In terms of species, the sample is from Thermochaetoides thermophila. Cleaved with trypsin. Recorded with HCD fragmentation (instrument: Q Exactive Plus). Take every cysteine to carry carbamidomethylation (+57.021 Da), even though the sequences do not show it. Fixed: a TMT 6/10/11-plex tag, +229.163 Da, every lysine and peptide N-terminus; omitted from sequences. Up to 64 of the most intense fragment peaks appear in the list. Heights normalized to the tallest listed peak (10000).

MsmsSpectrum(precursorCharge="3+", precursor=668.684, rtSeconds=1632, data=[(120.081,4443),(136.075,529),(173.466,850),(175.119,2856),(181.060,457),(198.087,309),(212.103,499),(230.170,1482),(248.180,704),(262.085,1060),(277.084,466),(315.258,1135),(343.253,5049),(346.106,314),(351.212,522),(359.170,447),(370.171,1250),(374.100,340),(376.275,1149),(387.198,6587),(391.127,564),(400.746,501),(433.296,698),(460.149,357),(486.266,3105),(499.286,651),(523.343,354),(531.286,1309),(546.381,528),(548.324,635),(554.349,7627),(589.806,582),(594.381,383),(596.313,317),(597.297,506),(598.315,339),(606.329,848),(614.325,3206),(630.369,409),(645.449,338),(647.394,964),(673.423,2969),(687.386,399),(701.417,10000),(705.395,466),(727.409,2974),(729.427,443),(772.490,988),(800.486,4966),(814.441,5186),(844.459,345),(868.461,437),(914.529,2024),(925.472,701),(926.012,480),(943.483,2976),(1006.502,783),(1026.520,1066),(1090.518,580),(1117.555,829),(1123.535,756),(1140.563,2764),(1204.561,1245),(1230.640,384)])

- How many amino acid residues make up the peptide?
  Residue count: 15.

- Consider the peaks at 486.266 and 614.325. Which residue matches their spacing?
  The step is 128.059; glutamine (Q) has residue mass 128.059 and matches it.

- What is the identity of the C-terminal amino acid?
  R, that is, arginine.

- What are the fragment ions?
  y1 +R	175.119
y3 +PD	387.198
y4 +V	486.266
y5 +Q	614.325
y6 +L	727.409
y7 +S	814.441
y8 +E	943.483
y9 +M[+15.9949]	1090.518
y10 +N	1204.561
b1 +I	343.253
b3 +PN	554.349
b4 +F	701.417
b5 +V	800.486
b6 +N	914.529
y3-17	370.171
y5-18	596.313
y5-17	597.297
y8-18	925.472
y9-64	1026.520
y10-64	1140.563
a1	315.258
a4	673.423
a5	772.490
int PN	212.103
int NM[+15.9949]	262.085
int M[+15.9949]E	277.084
int PNF	359.170
int NM[+15.9949]E	391.127
Imm-F	120.081
cleaved tag	230.170

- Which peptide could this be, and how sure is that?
  IPNFVNM[+15.9949]ESLQVPDR (secure, 99%)

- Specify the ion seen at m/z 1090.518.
  The peak at m/z 1090.518 belongs to y9, i.e. the last 9 residues (MESLQVPDR), charge 1+.

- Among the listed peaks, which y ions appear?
  y1, y3, y4, y5, y6, y7, y8, y9 and y10.

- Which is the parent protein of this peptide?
  Saccharopine dehydrogenase [NAD(+), L-lysine-forming] (CTHT_0060440, G0SF14, Chaetomium thermophilum), residues 273 to 287.

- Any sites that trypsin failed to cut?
  Missed cleavages: none.